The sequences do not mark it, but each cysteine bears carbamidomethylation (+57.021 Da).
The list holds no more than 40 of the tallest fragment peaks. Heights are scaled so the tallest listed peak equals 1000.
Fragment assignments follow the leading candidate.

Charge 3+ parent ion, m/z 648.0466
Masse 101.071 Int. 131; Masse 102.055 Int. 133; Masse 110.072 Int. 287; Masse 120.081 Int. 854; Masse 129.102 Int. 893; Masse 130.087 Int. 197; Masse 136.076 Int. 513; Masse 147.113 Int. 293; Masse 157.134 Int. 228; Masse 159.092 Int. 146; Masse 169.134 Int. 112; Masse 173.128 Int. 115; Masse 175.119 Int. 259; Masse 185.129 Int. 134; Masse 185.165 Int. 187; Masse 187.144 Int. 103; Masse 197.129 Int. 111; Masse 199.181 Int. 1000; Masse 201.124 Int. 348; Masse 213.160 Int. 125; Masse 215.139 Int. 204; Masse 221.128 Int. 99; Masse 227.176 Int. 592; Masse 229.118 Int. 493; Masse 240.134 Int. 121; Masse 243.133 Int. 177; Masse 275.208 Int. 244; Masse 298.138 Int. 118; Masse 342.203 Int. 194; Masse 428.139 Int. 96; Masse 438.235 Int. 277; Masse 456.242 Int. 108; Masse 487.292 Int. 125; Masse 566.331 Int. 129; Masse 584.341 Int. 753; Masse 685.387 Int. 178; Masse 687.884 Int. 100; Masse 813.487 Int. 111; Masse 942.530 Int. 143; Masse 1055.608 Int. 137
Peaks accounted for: y1+ = 147.113; y2+ = 275.208; y4+ = 487.292; y5+ = 584.341; y6+ = 685.387; y7+ = 813.487; y8+ = 942.530; y9+ = 1055.608; y12++ = 687.884; b2+ = 227.176; y1-H2O+ = 129.102; y1-NH3+ = 130.087; y5-H2O+ = 566.331; a2+ = 199.181; int LA-CO = 157.134; int LA = 185.129; int LV-CO = 185.165; int VE-CO = 201.124; int LV = 213.160; int EL-CO = 215.139; int VE = 229.118; int EL = 243.133; int LVE = 342.203; int PPDK = 438.235; Imm-E = 102.055; Imm-F = 120.081
Interpretation: ILVELATFLEKTPPDKK
Chance of being right: 0.99
Lower-ranked matches: none
PTMs: none | Share of listed intensity explained: 78% | Source protein: Myoferlin (MYOF, Q9NZM1) | Location: 537-553 | Protein's organism: Homo sapiens

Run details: Material from Homo sapiens was analysed. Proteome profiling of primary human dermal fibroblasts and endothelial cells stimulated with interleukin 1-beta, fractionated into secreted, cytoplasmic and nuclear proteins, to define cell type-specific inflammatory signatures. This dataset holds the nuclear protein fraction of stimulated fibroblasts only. The sample: material: fibroblast cells; treatment: interleukin 1-beta; extract: nuclear protein fraction; method: data-dependent LC-MS/MS, Q Exactive, label-free. Peptides were produced with trypsin as the protease. MS2 fragmentation method: HCD.